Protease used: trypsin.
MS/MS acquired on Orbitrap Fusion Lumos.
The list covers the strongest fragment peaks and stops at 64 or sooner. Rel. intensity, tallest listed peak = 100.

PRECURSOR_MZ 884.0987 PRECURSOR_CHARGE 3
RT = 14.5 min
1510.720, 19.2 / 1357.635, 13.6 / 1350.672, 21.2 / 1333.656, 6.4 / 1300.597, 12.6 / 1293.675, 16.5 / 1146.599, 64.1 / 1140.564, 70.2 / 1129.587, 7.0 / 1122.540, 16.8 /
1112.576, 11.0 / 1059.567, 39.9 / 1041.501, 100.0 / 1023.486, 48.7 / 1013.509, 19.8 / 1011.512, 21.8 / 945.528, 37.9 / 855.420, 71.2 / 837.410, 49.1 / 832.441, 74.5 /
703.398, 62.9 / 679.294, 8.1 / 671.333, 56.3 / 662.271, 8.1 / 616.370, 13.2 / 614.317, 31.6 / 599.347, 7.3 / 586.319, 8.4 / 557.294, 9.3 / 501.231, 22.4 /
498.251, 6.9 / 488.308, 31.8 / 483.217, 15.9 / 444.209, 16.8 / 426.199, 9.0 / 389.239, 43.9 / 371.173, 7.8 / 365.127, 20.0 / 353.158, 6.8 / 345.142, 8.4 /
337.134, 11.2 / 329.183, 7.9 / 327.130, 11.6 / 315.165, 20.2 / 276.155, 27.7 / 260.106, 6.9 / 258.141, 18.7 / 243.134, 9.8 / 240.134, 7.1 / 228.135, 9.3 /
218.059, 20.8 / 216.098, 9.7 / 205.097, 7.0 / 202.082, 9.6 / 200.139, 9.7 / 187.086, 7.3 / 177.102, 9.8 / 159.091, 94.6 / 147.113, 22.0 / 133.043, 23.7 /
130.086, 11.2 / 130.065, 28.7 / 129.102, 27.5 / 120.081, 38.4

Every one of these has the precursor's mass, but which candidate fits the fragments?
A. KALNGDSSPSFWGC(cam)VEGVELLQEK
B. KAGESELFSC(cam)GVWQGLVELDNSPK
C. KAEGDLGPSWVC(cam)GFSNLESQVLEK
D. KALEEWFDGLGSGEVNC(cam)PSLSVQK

Select C (KAEGDLGPSWVC(cam)GFSNLESQVLEK). Compare the matched b and y ions: 3 for A, 2 for B, 22 for C and 3 for D.

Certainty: near certain
Peak assignments:
- 120.081: immonium F
- 129.102: y1-H2O
- 130.086: y1-NH3
- 133.043: immonium C(cam)
- 147.113: y1
- 159.091: immonium W
- 177.102: int GF-CO
- 200.139: b2
- 202.082: int SN
- 205.097: int GF
- 216.098: int SQ
- 218.059: int C(cam)G
- 228.135: int NL
- 243.134: int LE
- 258.141: y2-H2O
- 260.106: int VC(cam)
- 276.155: y2
- 315.165: int SNL
- 327.130: int ESQ-H2O
- 329.183: b3
- 345.142: int ESQ
- 353.158: int PSW-H2O
- 365.127: int C(cam)GF
- 371.173: int PSW
- 389.239: y3
- 444.209: int SNLE
- 483.217: b5-H2O
- 488.308: y4
- 501.231: b5
- 586.319: a6
- 599.347: y5-NH3
- 614.317: b6
- 616.370: y5
- 671.333: b7
- 703.398: y6
- 832.441: y7
- 837.410: b9-H2O
- 855.420: b9
- 945.528: y8
- 1013.509: a10
- 1023.486: b10-H2O
- 1041.501: b10
- 1059.567: y9
- 1112.576: a11
- 1129.587: y10-NH3
- 1140.564: b11
- 1146.599: y10
- 1293.675: y11
- 1300.597: b12
- 1333.656: y12-NH3
- 1357.635: b13
- 1510.720: y13